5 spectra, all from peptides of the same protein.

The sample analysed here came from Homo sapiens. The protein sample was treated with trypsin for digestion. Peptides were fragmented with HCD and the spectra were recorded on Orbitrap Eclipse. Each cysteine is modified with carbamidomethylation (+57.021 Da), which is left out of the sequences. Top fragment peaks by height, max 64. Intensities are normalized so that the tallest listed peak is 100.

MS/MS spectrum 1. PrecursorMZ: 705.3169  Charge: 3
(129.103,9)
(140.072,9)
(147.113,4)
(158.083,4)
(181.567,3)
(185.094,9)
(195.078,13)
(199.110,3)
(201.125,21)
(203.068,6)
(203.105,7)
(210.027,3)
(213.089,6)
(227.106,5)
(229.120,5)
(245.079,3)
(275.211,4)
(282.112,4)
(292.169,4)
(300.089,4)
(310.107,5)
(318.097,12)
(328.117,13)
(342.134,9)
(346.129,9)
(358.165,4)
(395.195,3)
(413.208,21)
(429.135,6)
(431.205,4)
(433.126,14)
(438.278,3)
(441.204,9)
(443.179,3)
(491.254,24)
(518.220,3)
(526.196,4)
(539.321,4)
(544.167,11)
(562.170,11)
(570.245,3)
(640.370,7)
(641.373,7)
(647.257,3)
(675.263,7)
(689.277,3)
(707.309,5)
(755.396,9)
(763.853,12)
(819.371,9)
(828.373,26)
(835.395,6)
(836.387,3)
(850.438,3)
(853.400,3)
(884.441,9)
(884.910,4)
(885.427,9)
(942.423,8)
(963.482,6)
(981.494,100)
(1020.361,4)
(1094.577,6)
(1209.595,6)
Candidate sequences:
#1 ETDIEDSDDIPEDTTYKK - very high
Assignments:
- 147.113: y(1)
- 275.211: y(2)
- 438.278: y(3)
- 539.321: y(4)
- 640.370: y(5)
- 755.396: y(6)
- 884.441: y(7)
- 981.494: y(8)
- 491.254: y(8)(2+)
- 1094.577: y(9)
- 1209.595: y(10)
- 763.853: y(13)(2+)
- 828.373: y(14)(2+)
- 884.910: y(15)(2+)
- 942.423: y(16)(2+)
- 346.129: b(3)
- 1020.361: b(9)
- 129.103: y(1)-18
- 963.482: y(8)-18
- 819.371: y(14)-18(2+)
- 213.089: b(2)-18
- 328.117: b(3)-18
- 441.204: b(4)-18
- 570.245: b(5)-18
- 203.105: a(2)
- 199.110: internal PE-28
- 201.125: internal DI-28
- 203.068: internal DS
- 227.106: internal PE
- 229.120: internal DI
- 245.079: internal ED
- 292.169: internal YK
- 318.097: internal DSD
- 342.134: internal PED
- 358.165: internal DIE
- 433.126: internal DSDD
- 443.179: internal PEDT

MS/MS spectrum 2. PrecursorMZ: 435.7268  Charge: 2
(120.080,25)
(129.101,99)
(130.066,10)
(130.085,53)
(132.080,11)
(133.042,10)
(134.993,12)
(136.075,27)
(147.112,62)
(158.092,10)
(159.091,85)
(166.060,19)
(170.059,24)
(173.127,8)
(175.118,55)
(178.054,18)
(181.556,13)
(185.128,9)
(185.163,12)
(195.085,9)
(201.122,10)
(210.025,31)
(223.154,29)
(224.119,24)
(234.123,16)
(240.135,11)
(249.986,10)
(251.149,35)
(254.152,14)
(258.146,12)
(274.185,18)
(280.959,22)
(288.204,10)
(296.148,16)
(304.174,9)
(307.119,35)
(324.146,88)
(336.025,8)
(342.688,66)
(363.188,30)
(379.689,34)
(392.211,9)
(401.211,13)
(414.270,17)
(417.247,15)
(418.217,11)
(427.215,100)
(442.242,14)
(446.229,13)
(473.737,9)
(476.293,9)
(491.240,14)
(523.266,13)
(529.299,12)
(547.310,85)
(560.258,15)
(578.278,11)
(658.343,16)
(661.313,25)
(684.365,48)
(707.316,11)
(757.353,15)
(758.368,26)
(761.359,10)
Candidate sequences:
#1 WHLASEK - high
Assignments:
- 147.112: y(1)
- 363.188: y(3)
- 547.310: y(5)
- 684.365: y(6)
- 342.688: y(6)(2+)
- 324.146: b(2)
- 129.101: y(1)-18
- 130.085: y(1)-17
- 258.146: y(2)-18
- 529.299: y(5)-18
- 296.148: a(2)
- 427.215: precursor-17(2+)
- 185.128: internal LA
- 223.154: internal HL-28
- 251.149: internal HL
- 159.091: immonium W

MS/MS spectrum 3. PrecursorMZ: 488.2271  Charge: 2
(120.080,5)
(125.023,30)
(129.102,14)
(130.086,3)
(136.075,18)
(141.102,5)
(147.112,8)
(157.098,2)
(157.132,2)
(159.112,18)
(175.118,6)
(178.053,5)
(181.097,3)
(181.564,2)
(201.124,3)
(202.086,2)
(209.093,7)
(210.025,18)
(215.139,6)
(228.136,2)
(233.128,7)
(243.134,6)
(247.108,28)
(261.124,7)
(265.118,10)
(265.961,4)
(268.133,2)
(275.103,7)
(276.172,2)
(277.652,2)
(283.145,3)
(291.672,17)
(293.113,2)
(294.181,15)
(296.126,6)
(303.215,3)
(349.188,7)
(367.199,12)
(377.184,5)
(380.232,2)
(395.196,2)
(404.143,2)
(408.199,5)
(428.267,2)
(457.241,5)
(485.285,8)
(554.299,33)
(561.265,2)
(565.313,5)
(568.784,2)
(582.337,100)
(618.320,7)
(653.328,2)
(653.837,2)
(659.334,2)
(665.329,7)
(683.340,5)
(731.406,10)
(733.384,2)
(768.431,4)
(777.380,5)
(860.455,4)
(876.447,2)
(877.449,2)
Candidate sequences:
#1 EYEPYFK - very high
Assignments:
- 147.112: y(1)
- 294.181: y(2)
- 457.241: y(3)
- 554.299: y(4)
- 277.652: y(4)(2+)
- 683.340: y(5)
- 293.113: b(2)
- 129.102: y(1)-18
- 130.086: y(1)-17
- 276.172: y(2)-18
- 665.329: y(5)-18
- 275.103: b(2)-18
- 404.143: b(3)-18
- 265.118: a(2)
- 120.080: immonium F
- 136.075: immonium Y

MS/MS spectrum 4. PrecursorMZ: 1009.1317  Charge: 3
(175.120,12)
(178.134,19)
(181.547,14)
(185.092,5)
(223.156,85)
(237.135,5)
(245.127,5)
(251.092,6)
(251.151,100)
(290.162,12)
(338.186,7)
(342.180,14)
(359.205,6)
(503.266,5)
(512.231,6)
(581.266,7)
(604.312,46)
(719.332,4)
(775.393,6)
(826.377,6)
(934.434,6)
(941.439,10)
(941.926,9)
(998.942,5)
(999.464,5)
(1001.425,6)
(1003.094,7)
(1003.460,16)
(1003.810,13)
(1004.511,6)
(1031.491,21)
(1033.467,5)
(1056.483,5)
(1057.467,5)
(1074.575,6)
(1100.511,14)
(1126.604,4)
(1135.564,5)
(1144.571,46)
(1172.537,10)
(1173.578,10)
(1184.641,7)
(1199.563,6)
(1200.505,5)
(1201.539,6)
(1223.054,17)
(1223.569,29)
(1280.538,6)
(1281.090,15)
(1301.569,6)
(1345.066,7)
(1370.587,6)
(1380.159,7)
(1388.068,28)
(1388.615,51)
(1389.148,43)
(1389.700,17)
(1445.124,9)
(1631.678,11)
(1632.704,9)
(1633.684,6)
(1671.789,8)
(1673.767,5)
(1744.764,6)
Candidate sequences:
#1 HLSQDTGSPSGMRPWEDLPSQDTGSPSR - very high
Assignments:
- 175.120: y(1)
- 359.205: y(3)
- 503.266: y(5)
- 604.312: y(6)
- 719.332: y(7)
- 934.434: y(9)
- 1031.491: y(10)
- 1144.571: y(11)
- 1388.615: y(13)
- 1671.789: y(15)
- 1100.511: y(20)(2+)
- 1172.537: y(22)(2+)
- 1223.054: y(23)(2+)
- 251.151: b(2)
- 338.186: b(3)
- 581.266: b(5)
- 826.377: b(8)
- 245.127: y(2)-17
- 342.180: y(3)-17
- 999.464: y(18)-18(2+)
- 223.156: a(2)
- 1003.460: precursor-17(3+)
- 185.092: internal SP

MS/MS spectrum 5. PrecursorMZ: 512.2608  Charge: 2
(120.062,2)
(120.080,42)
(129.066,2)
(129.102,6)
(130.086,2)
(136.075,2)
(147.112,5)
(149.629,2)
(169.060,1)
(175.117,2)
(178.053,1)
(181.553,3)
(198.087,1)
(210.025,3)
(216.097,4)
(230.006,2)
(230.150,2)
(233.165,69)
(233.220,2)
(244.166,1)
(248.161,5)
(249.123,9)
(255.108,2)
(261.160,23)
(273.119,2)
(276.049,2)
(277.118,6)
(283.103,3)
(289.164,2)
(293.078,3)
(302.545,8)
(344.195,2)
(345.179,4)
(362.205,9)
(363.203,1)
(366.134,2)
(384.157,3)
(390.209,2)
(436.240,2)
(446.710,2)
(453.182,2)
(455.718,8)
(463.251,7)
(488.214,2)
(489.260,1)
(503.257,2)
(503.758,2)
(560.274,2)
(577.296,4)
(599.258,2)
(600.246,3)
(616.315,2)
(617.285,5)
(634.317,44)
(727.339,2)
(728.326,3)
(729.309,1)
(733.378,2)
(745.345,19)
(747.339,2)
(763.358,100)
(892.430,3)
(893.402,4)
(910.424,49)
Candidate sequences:
#1 IFEGNTNTK - very high
Assignments:
- 147.112: y(1)
- 248.161: y(2)
- 362.205: y(3)
- 463.251: y(4)
- 577.296: y(5)
- 634.317: y(6)
- 763.358: y(7)
- 910.424: y(8)
- 455.718: y(8)(2+)
- 261.160: b(2)
- 129.102: y(1)-18
- 130.086: y(1)-17
- 230.150: y(2)-18
- 344.195: y(3)-18
- 345.179: y(3)-17
- 560.274: y(5)-17
- 617.285: y(6)-17
- 745.345: y(7)-18
- 893.402: y(8)-17
- 446.710: y(8)-18(2+)
- 233.165: a(2)
- 503.257: precursor-18(2+)
- 198.087: internal NT-18
- 216.097: internal NT
- 249.123: internal FE-28
- 255.108: internal GNT-18
- 273.119: internal GNT
- 277.118: internal FE
- 120.080: immonium F
- 503.758: precursor-18(2+)+i

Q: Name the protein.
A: Coagulation factor V (F5, P12259).